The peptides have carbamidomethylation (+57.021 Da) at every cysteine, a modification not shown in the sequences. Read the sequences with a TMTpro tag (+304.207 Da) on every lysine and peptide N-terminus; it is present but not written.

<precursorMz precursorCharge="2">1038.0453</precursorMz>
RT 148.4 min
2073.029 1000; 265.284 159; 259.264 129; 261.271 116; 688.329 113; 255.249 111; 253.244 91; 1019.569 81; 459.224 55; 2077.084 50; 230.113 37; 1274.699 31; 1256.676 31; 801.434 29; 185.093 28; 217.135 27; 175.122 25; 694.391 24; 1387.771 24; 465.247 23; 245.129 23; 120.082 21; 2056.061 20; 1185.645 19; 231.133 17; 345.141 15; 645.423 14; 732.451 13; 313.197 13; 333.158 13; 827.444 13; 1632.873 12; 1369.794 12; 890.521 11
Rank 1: LVQSGTEPSALPFVDPN, probability 99%
PTMs: only the fixed ones
Precursor mass error: -7.1 ppm
Termini: one end was not made by the enzyme
Order not shown by the fragments: L1-Q3, G5-T6, P8-A10, P12-V14, P16-N17
Assignments: 688.33 [y6] | 1019.57 [b7] | 230.11 [y2] | 1274.70 [b10] | 1256.68 [b10-H2O] | 1387.77 [b11] | 120.08 [immonium F] | 1185.65 [b9-H2O] | 345.14 [y3] | 645.42 [b3] | 732.45 [b4] | 890.52 [b6]

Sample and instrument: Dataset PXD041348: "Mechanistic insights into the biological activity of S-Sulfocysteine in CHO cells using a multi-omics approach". Organism: Cricetulus griseus. Sample details: run type: fraction series; strain: CHO-K1 GS; material: cells; extract: tryptic peptides, high pH reversed-phase fraction; fraction: fraction 3. Cleavage enzyme: trypsin. Instrument for these spectra: timsTOF Pro.